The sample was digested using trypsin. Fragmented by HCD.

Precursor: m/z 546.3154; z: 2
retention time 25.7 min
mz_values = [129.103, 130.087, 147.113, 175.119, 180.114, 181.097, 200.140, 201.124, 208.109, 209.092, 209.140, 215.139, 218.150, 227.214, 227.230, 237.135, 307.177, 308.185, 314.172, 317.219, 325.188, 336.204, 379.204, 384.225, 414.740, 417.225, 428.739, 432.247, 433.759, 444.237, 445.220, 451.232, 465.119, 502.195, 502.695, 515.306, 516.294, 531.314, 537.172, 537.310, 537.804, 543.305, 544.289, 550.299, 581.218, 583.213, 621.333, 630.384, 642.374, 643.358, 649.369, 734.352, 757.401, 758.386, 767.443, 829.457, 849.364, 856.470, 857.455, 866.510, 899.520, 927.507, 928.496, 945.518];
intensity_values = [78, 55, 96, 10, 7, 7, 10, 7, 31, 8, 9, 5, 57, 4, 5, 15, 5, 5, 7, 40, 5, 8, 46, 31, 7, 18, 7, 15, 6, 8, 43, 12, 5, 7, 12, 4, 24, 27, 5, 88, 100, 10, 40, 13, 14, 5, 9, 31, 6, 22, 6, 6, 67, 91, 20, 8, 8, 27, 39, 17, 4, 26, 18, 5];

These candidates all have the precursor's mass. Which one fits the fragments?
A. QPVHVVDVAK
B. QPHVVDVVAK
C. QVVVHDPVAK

The answer is A, QPVHVVDVAK.

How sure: 99%
Peaks accounted for:
y1-H2O 129.103
y1-NH3 130.087
y1 147.113
y2-H2O 200.140
y2-NH3 201.124
b2-H2O 208.109
b2-NH3 209.092
VH-CO internal 209.140
y2 218.150
VH internal 237.135
b3-H2O 307.177
VVD internal 314.172
y3 317.219
b3 325.188
VHV internal 336.204
b7-H2O^2 379.204
y7^2 384.225
b8-H2O^2 428.739
y4 432.247
y8^2 433.759
b4-H2O 444.237
b4-NH3 445.220
HVVD internal 451.232
y5 531.314
prec-H2O^2 537.310
prec-NH3^2 537.804
b5-H2O 543.305
b5-NH3 544.289
y6 630.384
b6-H2O 642.374
b6-NH3 643.358
b7-H2O 757.401
b7-NH3 758.386
y7 767.443
b8-H2O 856.470
b8-NH3 857.455
y8 866.510
b9-H2O 927.507
b9-NH3 928.496
b9 945.518